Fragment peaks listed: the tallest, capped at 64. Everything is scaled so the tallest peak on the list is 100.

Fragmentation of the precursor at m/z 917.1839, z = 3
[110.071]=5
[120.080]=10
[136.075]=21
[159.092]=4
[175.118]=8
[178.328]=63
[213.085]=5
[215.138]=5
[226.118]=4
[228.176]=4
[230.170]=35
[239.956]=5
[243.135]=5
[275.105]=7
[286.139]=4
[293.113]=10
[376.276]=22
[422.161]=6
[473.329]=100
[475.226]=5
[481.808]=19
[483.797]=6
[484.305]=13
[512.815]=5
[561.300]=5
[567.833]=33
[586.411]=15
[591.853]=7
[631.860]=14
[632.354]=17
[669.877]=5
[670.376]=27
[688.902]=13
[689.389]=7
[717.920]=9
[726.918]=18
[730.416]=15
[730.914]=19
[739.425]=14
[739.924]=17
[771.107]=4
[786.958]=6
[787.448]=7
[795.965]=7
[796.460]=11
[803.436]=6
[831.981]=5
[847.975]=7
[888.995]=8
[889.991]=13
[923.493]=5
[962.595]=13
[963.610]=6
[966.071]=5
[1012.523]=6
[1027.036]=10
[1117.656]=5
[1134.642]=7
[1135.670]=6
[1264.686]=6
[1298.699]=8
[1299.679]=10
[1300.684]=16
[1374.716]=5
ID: (+229.16)-K(+229.16)FLDGDELTLADC(+57.02)NLLPK(+229.16)
Confidence in the match: secure, 99%
Other possibilities: none
Molecular formula: C115[13C]12H208N25[15N]3O36S; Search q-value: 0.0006; Observed mass: 2748.530 Da
Assignments:
473.329	y2
230.170	intact tag
567.833	b6++
376.276	y1
481.808	b4++
730.914	b9-NH3++
632.354	b7++
739.924	b9++ M+1
730.416	b9-H2O++
586.411	y3
739.425	b9++
688.902	b8++
962.595	b4
796.460	b10++ M+1
120.080	F immonium
888.995	b12++
795.965	b10++
787.448	b10-NH3++
1134.642	b6
786.958	b10-H2O++
243.135	int EL
215.138	int LT
286.139	int LDG

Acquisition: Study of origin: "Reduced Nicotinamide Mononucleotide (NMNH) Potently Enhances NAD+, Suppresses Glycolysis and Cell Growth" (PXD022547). The sample was prepared from Homo sapiens. Recorded for this sample: material: cultured cells. The proteins were cleaved with trypsin. How were the spectra acquired? On Orbitrap Fusion Lumos, using HCD.